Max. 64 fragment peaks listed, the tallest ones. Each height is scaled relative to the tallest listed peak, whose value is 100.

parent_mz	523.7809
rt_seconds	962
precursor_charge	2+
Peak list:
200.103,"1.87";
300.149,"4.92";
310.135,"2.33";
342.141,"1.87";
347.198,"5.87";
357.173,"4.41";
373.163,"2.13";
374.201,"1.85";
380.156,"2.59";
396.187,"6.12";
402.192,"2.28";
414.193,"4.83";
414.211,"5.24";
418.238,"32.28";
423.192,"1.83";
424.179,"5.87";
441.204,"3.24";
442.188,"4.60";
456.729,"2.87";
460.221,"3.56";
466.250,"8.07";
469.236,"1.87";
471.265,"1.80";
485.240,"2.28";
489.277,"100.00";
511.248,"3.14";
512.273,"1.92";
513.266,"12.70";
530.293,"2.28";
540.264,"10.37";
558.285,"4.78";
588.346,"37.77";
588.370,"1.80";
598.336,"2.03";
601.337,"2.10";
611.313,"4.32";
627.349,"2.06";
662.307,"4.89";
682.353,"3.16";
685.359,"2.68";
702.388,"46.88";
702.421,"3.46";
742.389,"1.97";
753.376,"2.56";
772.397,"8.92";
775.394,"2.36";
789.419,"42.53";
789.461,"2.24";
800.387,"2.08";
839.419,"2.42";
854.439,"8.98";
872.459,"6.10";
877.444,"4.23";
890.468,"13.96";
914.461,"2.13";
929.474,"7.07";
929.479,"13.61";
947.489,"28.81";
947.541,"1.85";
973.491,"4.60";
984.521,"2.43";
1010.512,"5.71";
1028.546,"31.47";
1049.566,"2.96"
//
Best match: VGTSNVAATAR
Probability: 99%
Lower-ranked matches: none found
Molecular formula: C42H75N15O16; Theoretical neutral mass: 1045.5516 Da; Cleavages seen: 7 of 10; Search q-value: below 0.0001; Peptide ends: one end was not made by the enzyme; Residues whose order the peaks leave open: A8-R11
Annotation: 418.238 is y4+; 441.204 is b5-H2O+; 442.188 is b5-NH3+; 471.265 is y5-H2O+; 489.277 is y5+; 530.293 is a6+; 558.285 is b6+; 588.346 is y6+; 611.313 is b7-H2O+; 682.353 is b8-H2O+; 685.359 is y7-NH3+; 702.388 is y7+; 772.397 is y8-NH3+; 789.419 is y8+; 854.439 is b10-H2O+; 890.468 is y9+; 929.479 is y10-H2O+; 947.489 is y10+

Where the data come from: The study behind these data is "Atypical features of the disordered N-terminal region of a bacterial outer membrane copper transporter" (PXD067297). Organism: Caulobacter vibrioides NA1000. Experimental condition: strain: NA1000; medium: PYE. The peptides result from digestion with trypsin. The peptides were measured on timsTOF Pro.